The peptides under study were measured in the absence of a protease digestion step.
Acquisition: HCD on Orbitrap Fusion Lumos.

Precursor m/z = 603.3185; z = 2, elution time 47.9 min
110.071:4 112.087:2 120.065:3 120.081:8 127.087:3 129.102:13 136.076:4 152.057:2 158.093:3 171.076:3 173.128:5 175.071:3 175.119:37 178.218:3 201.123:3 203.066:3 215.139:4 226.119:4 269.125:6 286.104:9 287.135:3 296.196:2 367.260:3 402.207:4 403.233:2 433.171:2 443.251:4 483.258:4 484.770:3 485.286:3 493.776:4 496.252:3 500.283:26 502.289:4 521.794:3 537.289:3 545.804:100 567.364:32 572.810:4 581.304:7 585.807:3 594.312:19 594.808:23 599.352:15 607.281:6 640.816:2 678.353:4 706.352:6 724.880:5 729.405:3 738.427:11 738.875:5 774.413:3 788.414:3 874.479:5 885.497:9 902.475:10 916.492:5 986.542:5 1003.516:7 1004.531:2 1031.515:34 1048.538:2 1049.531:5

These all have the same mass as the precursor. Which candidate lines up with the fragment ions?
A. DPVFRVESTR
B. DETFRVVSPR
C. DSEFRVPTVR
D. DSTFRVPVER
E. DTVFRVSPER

D fits best. The counts of b and y ions that match are 3 for A, 3 for B, 5 for C, 12 for D and 4 for E.

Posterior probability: 99%
Peaks accounted for:
175.119  y1
403.233  y3
500.283  y4
599.352  y5
502.289  y8^2
545.804  y9^2
203.066  b2
607.281  b5
706.352  b6
402.207  b7^2
902.475  b8
1031.515  b9
158.093  y1-NH3
287.135  y2-NH3
483.258  y4-NH3
738.427  y6-NH3
885.497  y7-NH3
443.251  y7-NH3^2
986.542  y8-NH3
493.776  y8-NH3^2
537.289  y9-NH3^2
286.104  b3-H2O
433.171  b4-H2O
175.071  a2
678.353  a6
874.479  a8
1003.516  a9
594.312  parent-H2O^2
594.808  parent-NH3^2
296.196  int VPV
112.087  immonium R-NH3
120.081  immonium F